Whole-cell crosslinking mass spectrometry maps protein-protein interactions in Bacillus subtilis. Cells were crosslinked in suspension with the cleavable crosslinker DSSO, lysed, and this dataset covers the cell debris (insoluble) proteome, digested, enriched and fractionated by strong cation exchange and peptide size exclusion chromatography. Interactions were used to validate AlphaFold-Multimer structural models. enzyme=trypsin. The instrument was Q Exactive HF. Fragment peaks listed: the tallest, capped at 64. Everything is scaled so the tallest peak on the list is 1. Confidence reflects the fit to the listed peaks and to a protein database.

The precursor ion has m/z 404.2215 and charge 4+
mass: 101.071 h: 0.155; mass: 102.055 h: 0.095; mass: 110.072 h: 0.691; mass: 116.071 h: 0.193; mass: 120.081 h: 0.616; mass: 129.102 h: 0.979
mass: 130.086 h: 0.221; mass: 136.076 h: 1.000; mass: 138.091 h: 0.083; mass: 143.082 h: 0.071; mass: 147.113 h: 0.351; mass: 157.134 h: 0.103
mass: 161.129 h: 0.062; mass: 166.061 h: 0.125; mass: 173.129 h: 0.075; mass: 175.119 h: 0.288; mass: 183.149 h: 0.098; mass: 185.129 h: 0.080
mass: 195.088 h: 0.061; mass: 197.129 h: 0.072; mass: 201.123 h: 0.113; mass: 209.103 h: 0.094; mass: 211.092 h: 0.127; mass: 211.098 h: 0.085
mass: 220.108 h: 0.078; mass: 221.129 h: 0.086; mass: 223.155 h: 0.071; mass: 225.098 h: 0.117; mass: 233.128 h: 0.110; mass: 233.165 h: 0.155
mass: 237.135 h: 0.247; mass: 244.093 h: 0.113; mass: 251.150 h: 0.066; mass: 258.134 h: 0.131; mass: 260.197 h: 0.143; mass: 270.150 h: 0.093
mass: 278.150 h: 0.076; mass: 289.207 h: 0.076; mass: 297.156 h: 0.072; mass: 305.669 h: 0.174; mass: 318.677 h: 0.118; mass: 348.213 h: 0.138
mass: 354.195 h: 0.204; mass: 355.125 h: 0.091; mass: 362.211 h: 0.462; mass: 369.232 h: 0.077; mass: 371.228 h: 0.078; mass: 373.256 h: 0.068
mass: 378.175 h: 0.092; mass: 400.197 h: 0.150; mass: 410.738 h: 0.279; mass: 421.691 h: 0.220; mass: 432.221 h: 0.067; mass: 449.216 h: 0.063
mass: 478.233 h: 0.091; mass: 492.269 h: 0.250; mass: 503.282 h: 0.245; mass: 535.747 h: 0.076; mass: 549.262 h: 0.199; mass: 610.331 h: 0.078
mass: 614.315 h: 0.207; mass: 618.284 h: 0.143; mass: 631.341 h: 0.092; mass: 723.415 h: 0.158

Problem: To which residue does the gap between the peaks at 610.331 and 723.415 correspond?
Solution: The spacing of 113.084 matches leucine or isoleucine (L/I), whose residue mass is 113.084.

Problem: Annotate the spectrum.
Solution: 147.113 = y1 +K | 260.197 = y2 +L | 503.282 = y4 +DQ | 631.341 = y5 +Q | 270.150 = b5++ | 610.331 = b6 +A | 305.669 = b6++ | 723.415 = b7 +I | 362.211 = b7++ | 410.738 = b8++ +P | 492.269 = b9++ +Y | 129.102 = y1-H2O | 130.086 = y1-NH3 | 371.228 = y3-NH3 | 614.315 = y5-NH3 | 143.082 = b3-H2O++ | 297.156 = b6-NH3++ | 157.134 = internal AI-CO | 185.129 = internal AI | 209.103 = internal HA | 237.135 = internal VH | 244.093 = internal QD | 101.071 = imm Q | 110.072 = imm H | 136.076 = imm Y

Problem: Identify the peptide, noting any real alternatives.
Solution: KSSVHAIPYQDQLK (prob. 99%)

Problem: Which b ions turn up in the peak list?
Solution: b5, b6, b7, b8 and b9.

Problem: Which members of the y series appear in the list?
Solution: y1, y2, y4 and y5.

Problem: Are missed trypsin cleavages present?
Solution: Cleavage did not occur after K1; the total is 1.